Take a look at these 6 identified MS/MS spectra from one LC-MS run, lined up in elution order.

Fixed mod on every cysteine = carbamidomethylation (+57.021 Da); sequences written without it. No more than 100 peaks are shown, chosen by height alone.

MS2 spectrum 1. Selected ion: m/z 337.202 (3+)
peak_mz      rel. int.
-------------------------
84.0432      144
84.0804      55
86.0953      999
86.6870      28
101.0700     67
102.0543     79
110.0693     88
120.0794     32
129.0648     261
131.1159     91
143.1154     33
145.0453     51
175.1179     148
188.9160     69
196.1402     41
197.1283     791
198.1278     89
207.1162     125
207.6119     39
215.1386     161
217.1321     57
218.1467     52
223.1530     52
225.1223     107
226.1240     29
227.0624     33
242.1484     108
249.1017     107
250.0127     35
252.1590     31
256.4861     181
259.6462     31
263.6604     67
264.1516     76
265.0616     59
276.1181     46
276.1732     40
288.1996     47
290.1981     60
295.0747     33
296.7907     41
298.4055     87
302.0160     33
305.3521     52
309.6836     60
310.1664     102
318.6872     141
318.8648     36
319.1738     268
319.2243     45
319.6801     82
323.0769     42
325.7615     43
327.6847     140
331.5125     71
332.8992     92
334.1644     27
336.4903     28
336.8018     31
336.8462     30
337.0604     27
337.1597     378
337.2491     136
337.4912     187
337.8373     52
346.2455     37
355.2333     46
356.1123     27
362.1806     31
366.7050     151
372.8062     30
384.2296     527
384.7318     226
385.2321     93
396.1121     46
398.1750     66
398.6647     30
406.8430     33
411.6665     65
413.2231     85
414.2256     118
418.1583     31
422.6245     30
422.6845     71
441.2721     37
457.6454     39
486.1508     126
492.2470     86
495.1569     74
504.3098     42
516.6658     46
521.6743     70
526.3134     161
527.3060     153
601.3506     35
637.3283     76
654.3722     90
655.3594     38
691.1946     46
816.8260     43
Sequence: EILQIHTR 85%
PTMs: none
Chemical formula: C44H76N14O13
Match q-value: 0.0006
Fragment assignments: y_1 (175.1179); y_3 (413.2231); y_3^2+ (207.1162); y_4 (526.3134); y_4^2+ (263.6604); y_5 (654.3722); y_5^2+ (327.6847); y_6^2+ (384.2296); y_5-H2O^2+ (318.6872); y_5-NH3^2+ (319.1738); b_2-H2O (225.1223); a_1 (102.0543); a_2 (215.1386); int. ILQ (355.2333); imm(E-H2O) (84.0432); imm(L/I) (86.0953); imm(Q) (101.0700); imm(H) (110.0693); b_2-H2O M+1 (226.1240); y_6^2+ M+1 (384.7318); y_6^2+ M+2 (385.2321)

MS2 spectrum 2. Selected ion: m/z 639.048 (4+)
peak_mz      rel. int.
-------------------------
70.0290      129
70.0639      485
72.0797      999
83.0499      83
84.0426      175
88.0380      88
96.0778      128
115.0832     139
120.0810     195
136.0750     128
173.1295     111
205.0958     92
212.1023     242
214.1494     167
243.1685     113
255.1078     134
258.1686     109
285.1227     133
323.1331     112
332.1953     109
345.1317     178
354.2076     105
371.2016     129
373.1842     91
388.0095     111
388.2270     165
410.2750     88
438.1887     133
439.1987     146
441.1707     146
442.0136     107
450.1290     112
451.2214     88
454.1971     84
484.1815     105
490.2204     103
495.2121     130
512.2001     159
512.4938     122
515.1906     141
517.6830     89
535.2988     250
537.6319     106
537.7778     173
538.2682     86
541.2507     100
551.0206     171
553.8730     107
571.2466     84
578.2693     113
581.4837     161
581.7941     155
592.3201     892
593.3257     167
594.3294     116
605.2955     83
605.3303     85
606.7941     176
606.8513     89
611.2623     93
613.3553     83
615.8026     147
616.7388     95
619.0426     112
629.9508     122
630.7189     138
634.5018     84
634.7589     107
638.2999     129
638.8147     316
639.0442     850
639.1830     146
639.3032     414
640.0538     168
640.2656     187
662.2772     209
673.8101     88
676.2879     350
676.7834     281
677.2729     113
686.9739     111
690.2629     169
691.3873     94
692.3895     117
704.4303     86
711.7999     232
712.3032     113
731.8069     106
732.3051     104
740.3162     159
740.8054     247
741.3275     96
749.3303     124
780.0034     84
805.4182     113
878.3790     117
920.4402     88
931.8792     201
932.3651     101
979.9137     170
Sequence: TVEM(ox)HHEEVDQAGPGDNVGFNVR 90%
PTMs: oxidation on M4
Chemical formula: C106H161N33O39S
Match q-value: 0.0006
Fragment assignments: y_3 (388.2270); y_4 (535.2988); y_5 (592.3201); y_6 (691.3873); y_7 (805.4182); y_8 (920.4402); y_10^2+ (537.7778); b_11^2+ (676.2879); b_12^2+ (711.7999); b_13^2+ (740.3162); b_17^2+ (931.8792); y_3-NH3 (371.2016); b_13-NH3^2+ (731.8069); a_2 (173.1295); p^4+ (639.0442); int. GPG (212.1023); imm(P) (70.0639); imm(V) (72.0797); imm(D) (88.0380); imm(F) (120.0810); y_5 M+1 (593.3257); y_5 M+2 (594.3294); b_11^2+ M+1 (676.7834); b_12^2+ M+1 (712.3032); b_13-NH3^2+ M+1 (732.3051)

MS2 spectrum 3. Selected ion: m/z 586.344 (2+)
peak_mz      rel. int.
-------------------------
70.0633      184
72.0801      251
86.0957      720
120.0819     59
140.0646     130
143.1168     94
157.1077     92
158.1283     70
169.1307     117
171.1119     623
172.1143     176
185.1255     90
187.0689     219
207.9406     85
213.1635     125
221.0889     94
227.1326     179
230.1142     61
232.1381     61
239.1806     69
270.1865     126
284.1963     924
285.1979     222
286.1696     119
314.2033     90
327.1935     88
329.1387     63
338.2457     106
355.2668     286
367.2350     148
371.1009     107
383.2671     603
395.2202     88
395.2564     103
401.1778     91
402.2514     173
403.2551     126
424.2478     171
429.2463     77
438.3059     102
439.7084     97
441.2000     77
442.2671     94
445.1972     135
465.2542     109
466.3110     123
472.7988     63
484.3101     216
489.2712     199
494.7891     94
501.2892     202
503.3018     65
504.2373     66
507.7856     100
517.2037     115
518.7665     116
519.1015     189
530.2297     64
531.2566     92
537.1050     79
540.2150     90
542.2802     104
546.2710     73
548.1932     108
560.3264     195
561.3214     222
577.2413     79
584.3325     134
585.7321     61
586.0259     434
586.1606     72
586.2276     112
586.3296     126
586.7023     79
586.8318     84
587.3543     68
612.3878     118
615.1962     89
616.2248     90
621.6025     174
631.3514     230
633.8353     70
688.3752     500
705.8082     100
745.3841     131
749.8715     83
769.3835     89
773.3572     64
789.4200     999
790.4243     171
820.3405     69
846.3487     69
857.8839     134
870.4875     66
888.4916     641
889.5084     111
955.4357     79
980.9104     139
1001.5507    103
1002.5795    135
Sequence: VALVTGAASGIGR 99%
PTMs: none
Chemical formula: C50H90N16O16
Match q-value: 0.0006
Fragment assignments: y_2 (232.1381); y_4 (402.2514); y_5 (489.2712); y_7 (631.3514); y_8 (688.3752); y_9 (789.4200); y_9^2+ (395.2202); y_10 (888.4916); y_11^2+ (501.2892); b_2 (171.1119); b_3 (284.1963); b_4 (383.2671); b_5 (484.3101); y_1-H2O (157.1077); y_10-H2O (870.4875); b_5-H2O (466.3110); a_2 (143.1168); a_4 (355.2668); int. TGA (230.1142); imm(V) (72.0801); imm(L/I) (86.0957); b_2 M+1 (172.1143); b_3 M+1 (285.1979); y_9 M+1 (790.4243)

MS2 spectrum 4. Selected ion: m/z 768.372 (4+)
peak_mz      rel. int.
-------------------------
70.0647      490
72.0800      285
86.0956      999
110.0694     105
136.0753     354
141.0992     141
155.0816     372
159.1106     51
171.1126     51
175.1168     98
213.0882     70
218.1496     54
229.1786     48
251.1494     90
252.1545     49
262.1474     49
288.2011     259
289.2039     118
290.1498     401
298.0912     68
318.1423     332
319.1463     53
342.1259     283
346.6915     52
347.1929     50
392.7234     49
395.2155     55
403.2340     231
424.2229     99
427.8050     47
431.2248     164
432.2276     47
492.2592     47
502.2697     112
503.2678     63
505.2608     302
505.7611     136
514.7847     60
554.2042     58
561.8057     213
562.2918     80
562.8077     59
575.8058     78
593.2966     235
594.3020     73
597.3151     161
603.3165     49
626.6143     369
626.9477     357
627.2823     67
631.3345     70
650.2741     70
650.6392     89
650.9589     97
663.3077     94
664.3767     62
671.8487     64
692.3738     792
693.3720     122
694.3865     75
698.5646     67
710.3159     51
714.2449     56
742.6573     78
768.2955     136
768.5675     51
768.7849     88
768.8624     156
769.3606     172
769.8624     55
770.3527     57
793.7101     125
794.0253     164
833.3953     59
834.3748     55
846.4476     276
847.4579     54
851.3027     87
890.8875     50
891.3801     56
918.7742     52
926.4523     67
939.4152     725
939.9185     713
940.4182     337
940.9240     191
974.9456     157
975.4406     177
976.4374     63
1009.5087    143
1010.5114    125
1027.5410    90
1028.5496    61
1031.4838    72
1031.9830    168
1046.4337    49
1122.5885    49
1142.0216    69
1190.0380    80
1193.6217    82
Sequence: HIDGAVVPGYLAPDEPDCHPEGILDDIR 99%
PTMs: only the fixed ones
Chemical formula: C134H204N36O45S
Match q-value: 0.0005
Fragment assignments: y_1 (175.1168); y_2 (288.2011); y_3 (403.2340); y_5 (631.3345); y_9 (1027.5410); y_14^2+ (833.3953); y_15^2+ (890.8875); y_16^2+ (939.4152); y_16^3+ (626.6143); y_17^2+ (974.9456); y_18^2+ (1031.4838); y_21^2+ (1190.0380); y_21^3+ (793.7101); b_2 (251.1494); b_6 (593.2966); b_7 (692.3738); b_7^2+ (346.6915); b_8^2+ (395.2155); b_9 (846.4476); b_10 (1009.5087); b_10^2+ (505.2608); b_11 (1122.5885); b_11^2+ (561.8057); b_12 (1193.6217); b_12^2+ (597.3151); a_7 (664.3767); int. PG (155.0816); int. AV (171.1126); int. PD (213.0882); int. PGY (318.1423); int. PDE (342.1259); int. PGYL (431.2248); int. PDEPD (554.2042); imm(P) (70.0647); imm(V) (72.0800); imm(L/I) (86.0956); imm(H) (110.0694); imm(Y) (136.0753); y_2 M+1 (289.2039); int. PGY M+1 (319.1463); int. PGYL M+1 (432.2276); b_10^2+ M+1 (505.7611); b_6 M+1 (594.3020); y_16^3+ M+1 (626.9477); y_16^3+ M+2 (627.2823); b_7 M+1 (693.3720); b_9 M+1 (847.4579); y_16^2+ M+1 (939.9185); y_16^2+ M+2 (940.4182); y_16^2+ M+3 (940.9240); y_17^2+ M+1 (975.4406); b_10 M+1 (1010.5114); y_9 M+1 (1028.5496); y_18^2+ M+1 (1031.9830)

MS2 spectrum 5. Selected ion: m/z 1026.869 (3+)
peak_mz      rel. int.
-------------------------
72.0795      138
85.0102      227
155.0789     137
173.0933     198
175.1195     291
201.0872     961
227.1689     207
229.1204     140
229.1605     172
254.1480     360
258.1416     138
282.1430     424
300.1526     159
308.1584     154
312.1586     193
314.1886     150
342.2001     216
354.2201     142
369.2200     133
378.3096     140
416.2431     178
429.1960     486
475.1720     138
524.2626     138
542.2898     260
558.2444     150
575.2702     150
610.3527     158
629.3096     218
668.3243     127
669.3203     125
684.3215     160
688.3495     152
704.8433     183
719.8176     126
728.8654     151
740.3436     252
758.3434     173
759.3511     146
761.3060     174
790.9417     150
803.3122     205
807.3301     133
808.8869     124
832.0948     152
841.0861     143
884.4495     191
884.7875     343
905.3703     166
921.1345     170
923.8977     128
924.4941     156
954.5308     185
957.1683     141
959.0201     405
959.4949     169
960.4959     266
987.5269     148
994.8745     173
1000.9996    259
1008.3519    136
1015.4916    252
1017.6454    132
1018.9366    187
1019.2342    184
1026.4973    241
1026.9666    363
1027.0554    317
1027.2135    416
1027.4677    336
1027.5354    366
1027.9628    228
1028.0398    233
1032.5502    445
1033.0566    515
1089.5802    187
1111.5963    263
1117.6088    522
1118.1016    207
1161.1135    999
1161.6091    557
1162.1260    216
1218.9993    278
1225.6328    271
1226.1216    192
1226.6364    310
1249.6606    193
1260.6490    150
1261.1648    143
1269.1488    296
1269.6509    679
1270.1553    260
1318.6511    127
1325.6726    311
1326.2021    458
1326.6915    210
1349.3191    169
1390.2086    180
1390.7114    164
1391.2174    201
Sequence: EAVELSESGIFANQIELHPLLQQDELR 90%
PTMs: none
Chemical formula: C135H216N36O46
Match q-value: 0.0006
Fragment assignments: y_1 (175.1195); y_9 (1111.5963); y_16^2+ (959.0201); y_17^2+ (1032.5502); y_19^2+ (1117.6088); y_20^2+ (1161.1135); y_21^2+ (1225.6328); y_22^2+ (1269.1488); y_23^2+ (1325.6726); y_24^2+ (1390.2086); b_2 (201.0872); b_3 (300.1526); b_4 (429.1960); b_5 (542.2898); b_6 (629.3096); b_7 (758.3434); b_10 (1015.4916); y_7-NH3 (884.4495); y_22-NH3^2+ (1260.6490); b_3-H2O (282.1430); b_5-H2O (524.2626); b_7-H2O (740.3436); a_2 (173.0933); int. SGI (258.1416); int. VEL (342.2001); imm(V) (72.0795); b_7 M+1 (759.3511); y_17^2+ M+1 (1033.0566); y_19^2+ M+1 (1118.1016); y_20^2+ M+1 (1161.6091); y_22^2+ M+1 (1269.6509); y_22^2+ M+2 (1270.1553); y_24^2+ M+1 (1390.7114); y_24^2+ M+2 (1391.2174)

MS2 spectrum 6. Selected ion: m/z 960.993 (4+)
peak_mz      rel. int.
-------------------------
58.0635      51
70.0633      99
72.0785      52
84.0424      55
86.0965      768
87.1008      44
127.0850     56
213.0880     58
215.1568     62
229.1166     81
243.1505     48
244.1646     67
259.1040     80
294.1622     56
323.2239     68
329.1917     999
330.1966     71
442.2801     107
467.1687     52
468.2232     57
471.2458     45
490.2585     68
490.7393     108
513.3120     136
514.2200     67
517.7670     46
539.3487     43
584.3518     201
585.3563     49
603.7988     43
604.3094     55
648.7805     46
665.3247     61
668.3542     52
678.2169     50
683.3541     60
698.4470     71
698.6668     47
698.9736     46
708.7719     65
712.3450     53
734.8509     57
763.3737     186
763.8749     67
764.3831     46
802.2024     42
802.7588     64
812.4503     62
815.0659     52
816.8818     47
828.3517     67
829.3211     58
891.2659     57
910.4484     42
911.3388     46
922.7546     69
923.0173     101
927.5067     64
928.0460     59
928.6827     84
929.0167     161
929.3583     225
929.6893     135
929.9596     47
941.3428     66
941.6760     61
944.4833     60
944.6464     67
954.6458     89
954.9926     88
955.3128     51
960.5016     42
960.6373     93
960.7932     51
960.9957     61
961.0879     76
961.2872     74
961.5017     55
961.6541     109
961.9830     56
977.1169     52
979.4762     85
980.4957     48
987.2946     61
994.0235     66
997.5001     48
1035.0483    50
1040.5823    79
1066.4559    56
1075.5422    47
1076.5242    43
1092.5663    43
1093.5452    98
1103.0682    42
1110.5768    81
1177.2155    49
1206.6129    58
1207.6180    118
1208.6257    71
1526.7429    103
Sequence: MLTNTSGFAGLIPNVGSNLVESLPDADSIDDIAAIPGR 90%
PTMs: none
Chemical formula: C166H270N44O58S
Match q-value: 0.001
Fragment assignments: y_3 (329.1917); y_4 (442.2801); y_5 (513.3120); y_6 (584.3518); y_8 (812.4503); y_9 (927.5067); y_10 (1040.5823); y_15^2+ (763.3737); b_11 (1093.5452); b_12 (1206.6129); y_9-NH3 (910.4484); y_11-NH3 (1110.5768); b_11-H2O (1075.5422); b_11-NH3 (1076.5242); int. PD (213.0880); int. VE (229.1166); int. GSN (259.1040); imm(P) (70.0633); imm(V) (72.0785); imm(L/I) (86.0965); imm(L/I) M+1 (87.1008); y_3 M+1 (330.1966); y_6 M+1 (585.3563); y_15^2+ M+1 (763.8749); y_15^2+ M+2 (764.3831)

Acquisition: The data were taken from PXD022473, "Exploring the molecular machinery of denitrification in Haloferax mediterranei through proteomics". Sample source (organism): Haloferax mediterranei ATCC 33500. The sample: strain: R-4 (ATCC 33500); material: membrane fraction (detergent micelles); genotype: wild type; treatment: anaerobic with 50 mM nitrate (denitrifying); time: 6 days anaerobic incubation; medium: 20% salt water with 0.5% yeast extract; extract: Triton X-100 solubilised membrane proteins; method: reversed-phase peptide LC, positive ESI QTOF, Auto MS/MS. Digestion of the proteins employed trypsin. The data were collected using CID fragmentation.